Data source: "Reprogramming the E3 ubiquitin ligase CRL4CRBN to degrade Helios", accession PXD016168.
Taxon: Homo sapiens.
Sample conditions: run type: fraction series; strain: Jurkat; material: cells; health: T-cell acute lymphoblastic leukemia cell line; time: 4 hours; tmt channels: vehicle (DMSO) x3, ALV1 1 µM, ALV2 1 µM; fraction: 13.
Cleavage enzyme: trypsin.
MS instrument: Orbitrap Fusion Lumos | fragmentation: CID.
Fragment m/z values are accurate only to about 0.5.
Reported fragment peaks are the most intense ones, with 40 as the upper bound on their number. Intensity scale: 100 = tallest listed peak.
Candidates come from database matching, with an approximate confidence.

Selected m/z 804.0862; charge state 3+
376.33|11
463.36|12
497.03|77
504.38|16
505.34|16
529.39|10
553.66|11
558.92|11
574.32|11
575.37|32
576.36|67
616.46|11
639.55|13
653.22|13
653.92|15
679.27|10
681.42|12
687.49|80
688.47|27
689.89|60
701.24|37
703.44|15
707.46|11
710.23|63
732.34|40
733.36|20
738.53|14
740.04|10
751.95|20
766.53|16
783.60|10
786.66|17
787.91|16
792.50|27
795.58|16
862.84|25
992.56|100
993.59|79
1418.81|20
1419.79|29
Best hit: (tmt)-VSLSAPM(ox)TTN(deam)GLPESTDSK(tmt) (prob. 0.90)
Calculated mass: 2409.2351 Da
Mass error: +0.7 ppm
Explained intensity: 62%
Bonds covered: 11 of 18
Protein: Serine/threonine-protein phosphatase 4 regulatory subunit 2 (PPP4R2, Q9NY27)
Location: 182-200
Stretches of unproven order: V1-L3, P6-T8, N10-G11, P13-E14, T16-D17
Marked peaks:
ion	m/z
y1 +K(tmt)	376.33
y2 +S	463.36
y4 +TD	679.27
y5 +S	766.53
y7 +PE	992.56
y7++	497.03
y8++ +L	553.66
y10++ +N(deam)G	639.55
y11++ +T	689.89
y14++ +PM(ox)T	862.84
b3 +(tmt)-VSL	529.39
b4 +S	616.46
b5 +A	687.49
b11++	653.22
b12 +L	1418.81
b12++	710.23
b12-H2O++	701.24
b5 isotope	688.47
y7 isotope	993.59